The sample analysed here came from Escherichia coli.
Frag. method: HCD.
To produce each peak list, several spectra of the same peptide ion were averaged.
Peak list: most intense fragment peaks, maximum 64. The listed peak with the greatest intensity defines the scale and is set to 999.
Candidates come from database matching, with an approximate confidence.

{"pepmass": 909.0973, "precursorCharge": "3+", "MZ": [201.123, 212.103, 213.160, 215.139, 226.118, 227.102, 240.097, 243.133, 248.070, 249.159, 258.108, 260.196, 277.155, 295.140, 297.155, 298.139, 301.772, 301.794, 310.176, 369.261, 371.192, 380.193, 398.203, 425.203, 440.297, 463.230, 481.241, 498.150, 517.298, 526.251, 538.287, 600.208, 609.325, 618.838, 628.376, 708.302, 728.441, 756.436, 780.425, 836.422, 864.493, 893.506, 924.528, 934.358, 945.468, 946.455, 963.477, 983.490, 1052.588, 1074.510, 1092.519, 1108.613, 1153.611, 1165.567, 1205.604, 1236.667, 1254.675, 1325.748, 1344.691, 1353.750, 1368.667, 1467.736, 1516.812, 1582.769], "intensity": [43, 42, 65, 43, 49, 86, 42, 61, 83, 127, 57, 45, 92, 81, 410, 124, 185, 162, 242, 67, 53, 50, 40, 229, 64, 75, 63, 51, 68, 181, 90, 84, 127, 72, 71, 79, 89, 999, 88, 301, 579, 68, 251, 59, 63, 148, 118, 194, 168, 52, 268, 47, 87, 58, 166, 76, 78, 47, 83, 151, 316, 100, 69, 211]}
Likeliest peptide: VIAS[+79.9663]T[+79.9663]KPAQTTVYLEQPEAIDYK
Match confidence: 0.70
Competing matches: VIAS[+79.9663]TKPAQT[+79.9663]TVYLEQPEAIDYK (prob. 0.05); VIAST[+79.9663]KPAQT[+79.9663]TVYLEQPEAIDYK (prob. 0.05); VIASTKPAQT[+79.9663]T[+79.9663]VYLEQPEAIDYK (prob. 0.05)
These differ only in where the modification sits.
Peak annotations (best match): b2 213.160, int. PAQ 297.155, int. PEA 298.139, y2 310.176, int. LEQ 371.192, b7-H3PO4²⁺ 380.193, int. PAQT 398.203, y3 425.203, int. PEAID 526.251, y4 538.287, y5 609.325, y8-H2O 945.468, y8-NH3 946.455, y8 963.477, y17²⁺ 983.490, y9-H2O 1074.510, y9 1092.519, y10 1205.604, y11 1368.667, y12 1467.736